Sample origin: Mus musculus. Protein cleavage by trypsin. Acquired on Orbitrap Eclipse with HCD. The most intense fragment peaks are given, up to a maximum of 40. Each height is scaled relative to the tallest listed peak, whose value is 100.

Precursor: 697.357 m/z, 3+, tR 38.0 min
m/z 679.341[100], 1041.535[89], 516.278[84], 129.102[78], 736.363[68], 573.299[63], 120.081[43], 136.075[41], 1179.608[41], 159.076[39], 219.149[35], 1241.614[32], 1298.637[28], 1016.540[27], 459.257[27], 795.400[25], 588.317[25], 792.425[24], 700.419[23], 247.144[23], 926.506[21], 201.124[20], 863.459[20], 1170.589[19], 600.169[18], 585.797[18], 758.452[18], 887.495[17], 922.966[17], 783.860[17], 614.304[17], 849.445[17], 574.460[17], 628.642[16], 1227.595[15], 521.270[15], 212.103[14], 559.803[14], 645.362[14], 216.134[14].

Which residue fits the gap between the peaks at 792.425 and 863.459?
The difference is 71.034, which corresponds to alanine (A), residue mass 71.037.

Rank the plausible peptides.
VFLRPSPEDE[+57.0215]AIYGPNTK
ID confidence: 0.90

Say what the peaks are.
ion	m/z
y4	459.257
y5	516.278
y6	679.341
y7	792.425
y8	863.459
b2	247.144
b6	700.419
b8	926.506
b9	1041.535
b9 2+	521.270
b10	1227.595
b10 2+	614.304
b11	1298.637
y1-H2O	129.102
a2	219.149
internal PN	212.103
imm. F	120.081
imm. Y	136.075

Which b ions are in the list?
b2, b6, b8, b9, b10 and b11.